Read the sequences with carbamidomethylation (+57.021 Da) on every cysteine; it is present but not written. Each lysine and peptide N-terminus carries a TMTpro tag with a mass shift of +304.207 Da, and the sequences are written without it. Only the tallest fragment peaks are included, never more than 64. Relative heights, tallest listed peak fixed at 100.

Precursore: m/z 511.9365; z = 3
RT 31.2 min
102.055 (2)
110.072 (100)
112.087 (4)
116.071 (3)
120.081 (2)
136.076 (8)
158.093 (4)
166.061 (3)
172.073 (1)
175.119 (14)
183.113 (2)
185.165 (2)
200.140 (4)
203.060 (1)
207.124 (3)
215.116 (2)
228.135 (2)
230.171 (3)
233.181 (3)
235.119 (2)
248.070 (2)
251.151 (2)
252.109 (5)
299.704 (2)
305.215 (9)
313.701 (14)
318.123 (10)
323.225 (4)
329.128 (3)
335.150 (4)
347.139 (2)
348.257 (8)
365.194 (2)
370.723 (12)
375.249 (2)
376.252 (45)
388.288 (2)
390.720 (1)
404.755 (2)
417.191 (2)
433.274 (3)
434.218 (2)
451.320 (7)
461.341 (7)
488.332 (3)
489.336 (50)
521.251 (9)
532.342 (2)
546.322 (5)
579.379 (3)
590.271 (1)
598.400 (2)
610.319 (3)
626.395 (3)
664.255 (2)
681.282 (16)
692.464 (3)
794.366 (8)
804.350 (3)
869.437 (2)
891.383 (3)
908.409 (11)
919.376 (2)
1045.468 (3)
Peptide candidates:
  AIHNICSVCR (almost certain)
Elemental formula: C57[13C]7H109N19[15N]2O18S2 | Precursor mass error: +0.0 ppm | From protein: Transportin-3 (TNPO3, Q9Y5L0) | Taxon: Homo sapiens | Observed mass: 1532.788 Da | Residues the ladder does not order: none
Annotated peaks:
ion	m/z
imm. H	110.072
imm. R-NH3	112.087
y1-NH3+	158.093
y1+	175.119
internal NI-CO	200.140
internal NI	228.135
internal CS	248.070
internal IH	251.151
internal HN	252.109
tag ion	305.215
b3++	313.701
y2-NH3+	318.123
internal CSV-H2O	329.128
y2+	335.150
internal CSV	347.139
a1+	348.257
internal IHN	365.194
b4++	370.723
b1+	376.252
y3-NH3+	417.191
y3+	434.218
a2+	461.341
b2+	489.336
y4+	521.251
a3+	598.400
b3+	626.395
y5-NH3+	664.255
y5+	681.282
y6+	794.366
y7-NH3+	891.383
y7+	908.409
y8+	1045.468

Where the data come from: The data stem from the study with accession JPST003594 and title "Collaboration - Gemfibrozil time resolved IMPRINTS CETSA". The sample was sourced from Homo sapiens. The sample: strain: PC3; fraction: 12. Protein digestion was performed with trypsin. Instrument = Q Exactive; fragmentation = HCD.